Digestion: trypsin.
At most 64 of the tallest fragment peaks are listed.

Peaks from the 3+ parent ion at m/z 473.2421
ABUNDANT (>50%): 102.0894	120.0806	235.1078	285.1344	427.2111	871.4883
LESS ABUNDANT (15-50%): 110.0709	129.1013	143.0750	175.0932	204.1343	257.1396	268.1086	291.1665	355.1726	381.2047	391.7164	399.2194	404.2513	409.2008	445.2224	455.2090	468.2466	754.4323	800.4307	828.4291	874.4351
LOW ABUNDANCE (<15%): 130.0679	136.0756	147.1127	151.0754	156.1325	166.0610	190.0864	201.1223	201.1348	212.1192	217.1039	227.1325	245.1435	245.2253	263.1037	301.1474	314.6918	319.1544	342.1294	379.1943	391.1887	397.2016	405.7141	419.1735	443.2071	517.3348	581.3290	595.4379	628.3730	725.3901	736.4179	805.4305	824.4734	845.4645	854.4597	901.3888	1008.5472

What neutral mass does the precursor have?
Neutral mass: 1416.704 Da; formula: (m/z − 1.00728) × 3.

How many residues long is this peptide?
Peptide length = 12 residues.

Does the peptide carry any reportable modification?
Negative.

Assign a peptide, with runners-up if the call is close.
DFFHPEQLISGK
Confidence: 0.99
Competing matches: none in contention

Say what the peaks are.
a2 (235.1078), y8 (871.4883), imm. F (120.0806), y1-H2O (129.1013), y3 (291.1665), imm. H (110.0709), y4 (404.2513), y2 (204.1343), internal PEQL (468.2466), y1 (147.1127), y6-NH3 (628.3730), y5 (517.3348), y9 (1008.5472), b7 (901.3888), y8-NH3 (854.4597), internal PEQLI (581.3290), b2 (263.1037)

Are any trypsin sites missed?
None.

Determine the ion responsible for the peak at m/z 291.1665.
It is y3 at m/z 291.1665: the last 3 residues (SGK), charge 1+.

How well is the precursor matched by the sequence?
Since the calculated m/z is 473.2419, the error works out to +0.5 ppm.

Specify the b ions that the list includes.
b2 and b7.